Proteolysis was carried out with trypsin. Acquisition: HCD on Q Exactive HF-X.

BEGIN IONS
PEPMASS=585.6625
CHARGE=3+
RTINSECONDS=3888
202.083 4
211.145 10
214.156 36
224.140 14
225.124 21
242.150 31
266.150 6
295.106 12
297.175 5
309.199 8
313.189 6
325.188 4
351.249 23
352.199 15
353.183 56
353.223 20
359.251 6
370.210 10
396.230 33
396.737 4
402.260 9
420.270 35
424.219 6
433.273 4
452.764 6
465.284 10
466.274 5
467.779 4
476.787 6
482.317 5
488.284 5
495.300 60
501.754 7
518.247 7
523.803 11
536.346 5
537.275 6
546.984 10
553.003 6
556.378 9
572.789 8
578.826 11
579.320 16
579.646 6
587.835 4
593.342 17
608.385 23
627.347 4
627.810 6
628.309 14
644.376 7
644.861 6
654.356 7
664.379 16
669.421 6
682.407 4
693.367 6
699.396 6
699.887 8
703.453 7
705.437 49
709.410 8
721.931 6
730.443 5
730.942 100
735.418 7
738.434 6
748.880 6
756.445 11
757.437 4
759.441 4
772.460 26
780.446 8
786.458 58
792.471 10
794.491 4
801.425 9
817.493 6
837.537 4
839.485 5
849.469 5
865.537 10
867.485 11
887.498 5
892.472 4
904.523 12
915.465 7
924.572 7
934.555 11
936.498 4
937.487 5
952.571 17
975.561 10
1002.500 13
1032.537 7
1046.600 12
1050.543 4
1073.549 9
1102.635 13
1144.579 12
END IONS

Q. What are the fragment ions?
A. 730.942 = y15++, 495.300 = y5, 705.437 = y7, 396.230 = y4, 772.460 = y16-H3PO4++, 608.385 = y6, 353.223 = y7++, 952.571 = b10-H3PO4, 1102.635 = y12, 295.106 = b2, 934.555 = y10, 792.471 = y8, 865.537 = b9-H3PO4, 402.260 = R[Label:13C(6)]PAA internal, 309.199 = y3, 1032.537 = b10-H2O, 721.931 = y15-H2O++, 476.787 = b10-H3PO4++, 359.251 = PVR[Label:13C(6)] internal, 553.003 = prec-H3PO4+++, 433.273 = b9-H3PO4++, 1050.543 = b10, 682.407 = y14++, 396.737 = y8++, 794.491 = b8-H3PO4, 467.779 = y10++, 892.472 = b8

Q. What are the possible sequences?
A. LT[Phospho]PVR[Label:13C(6)]PAAASPIVSGAR[Label:13C(6)]
Conf.: very strong, 99%

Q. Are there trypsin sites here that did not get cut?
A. Missed cleavages: none.